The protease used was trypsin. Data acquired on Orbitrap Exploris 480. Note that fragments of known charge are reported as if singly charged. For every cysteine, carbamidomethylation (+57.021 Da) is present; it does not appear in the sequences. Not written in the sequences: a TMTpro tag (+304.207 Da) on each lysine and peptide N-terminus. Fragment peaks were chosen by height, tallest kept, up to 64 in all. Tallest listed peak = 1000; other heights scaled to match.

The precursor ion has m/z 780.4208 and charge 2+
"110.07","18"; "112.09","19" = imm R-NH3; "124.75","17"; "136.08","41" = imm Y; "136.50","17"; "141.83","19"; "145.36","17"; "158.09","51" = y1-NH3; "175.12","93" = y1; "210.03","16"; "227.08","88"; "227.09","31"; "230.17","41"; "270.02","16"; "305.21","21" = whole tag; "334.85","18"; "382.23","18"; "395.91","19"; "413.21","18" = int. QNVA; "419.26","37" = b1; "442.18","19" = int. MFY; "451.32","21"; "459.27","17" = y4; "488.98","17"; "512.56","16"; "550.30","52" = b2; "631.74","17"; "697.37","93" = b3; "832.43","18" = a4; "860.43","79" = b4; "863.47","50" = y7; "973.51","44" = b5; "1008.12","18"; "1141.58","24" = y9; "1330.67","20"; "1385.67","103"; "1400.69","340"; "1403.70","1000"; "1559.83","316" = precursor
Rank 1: NMFYLQNVAR
Match confidence: 0.99
Modified residues: only the fixed ones
Monoisotopic mass: 1558.8251 Da
Share of listed intensity explained: 34%
Backbone bonds with an ion: 7 of 9
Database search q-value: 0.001
Precursor neutral mass: 1558.827 Da
Residues the ladder does not order: N7-A9